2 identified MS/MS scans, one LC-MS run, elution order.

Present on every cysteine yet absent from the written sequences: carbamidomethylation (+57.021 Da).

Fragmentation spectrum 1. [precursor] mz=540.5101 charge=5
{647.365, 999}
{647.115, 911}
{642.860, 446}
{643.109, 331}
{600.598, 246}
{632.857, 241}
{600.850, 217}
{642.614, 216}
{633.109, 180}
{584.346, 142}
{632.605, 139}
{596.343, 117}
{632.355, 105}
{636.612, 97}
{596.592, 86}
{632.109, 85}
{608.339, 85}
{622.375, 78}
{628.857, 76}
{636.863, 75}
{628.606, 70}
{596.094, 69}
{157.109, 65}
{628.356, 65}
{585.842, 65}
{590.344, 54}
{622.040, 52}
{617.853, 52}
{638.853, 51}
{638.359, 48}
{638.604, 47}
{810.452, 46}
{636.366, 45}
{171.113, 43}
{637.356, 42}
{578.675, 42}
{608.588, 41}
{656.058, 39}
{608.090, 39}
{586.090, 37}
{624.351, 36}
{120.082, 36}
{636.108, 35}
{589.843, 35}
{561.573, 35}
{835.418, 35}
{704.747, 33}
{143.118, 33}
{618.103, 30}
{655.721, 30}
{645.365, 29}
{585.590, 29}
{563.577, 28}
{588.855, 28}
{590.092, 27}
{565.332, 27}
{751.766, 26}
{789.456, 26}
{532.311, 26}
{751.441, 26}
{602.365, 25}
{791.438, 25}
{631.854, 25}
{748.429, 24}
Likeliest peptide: LGEMRFTLGTFLRLAALRTYRGR
Match probability: 0.90
Elemental formula: C121H200N38O30S
Bond coverage: 8 of 22
Peak annotations:
imm F: 120.082
a2+: 143.118
y1-H2O+: 157.109
b2+: 171.113
y9++: 532.311
y14+++: 565.332
y15+++: 584.346
y10++: 588.855
y16+++: 622.040
y16+++ 13C: 622.375
y17+++: 655.721
y17+++ 13C: 656.058
y18+++: 704.747
y6-NH3+: 791.438
b7+: 835.418

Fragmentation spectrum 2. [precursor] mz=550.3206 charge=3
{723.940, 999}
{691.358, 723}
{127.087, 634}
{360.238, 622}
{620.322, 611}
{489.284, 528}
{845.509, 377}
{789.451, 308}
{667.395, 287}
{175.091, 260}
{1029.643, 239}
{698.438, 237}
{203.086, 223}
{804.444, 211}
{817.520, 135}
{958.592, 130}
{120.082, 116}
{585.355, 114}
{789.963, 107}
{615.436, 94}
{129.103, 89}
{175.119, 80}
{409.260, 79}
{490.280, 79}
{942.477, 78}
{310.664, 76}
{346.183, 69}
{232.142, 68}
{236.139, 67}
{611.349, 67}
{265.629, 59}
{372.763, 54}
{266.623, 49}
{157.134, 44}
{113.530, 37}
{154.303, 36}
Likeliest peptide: AMLLRLFLAMEKGR
Match probability: 0.99
Elemental formula: C74H129N21O17S2
Bond coverage: 12 of 13
Peak annotations:
imm F: 120.082
a2+: 175.091
y1+: 175.119
b2+: 203.086
y2+: 232.142
y4-H2O++: 236.139
y5++: 310.664
y6++: 346.183
y3+: 360.238
y4+: 489.284
b5+: 585.355
y5+: 620.322
y11++: 667.395
y6+: 691.358
b6+: 698.438
y12++: 723.940
y13++: 789.451
y7+: 804.444
a7+: 817.520
b7+: 845.509
b8+: 958.592
b9+: 1029.643

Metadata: The biological source of the sample is Homo sapiens. Digestion enzyme: trypsin. Fragmentation by HCD.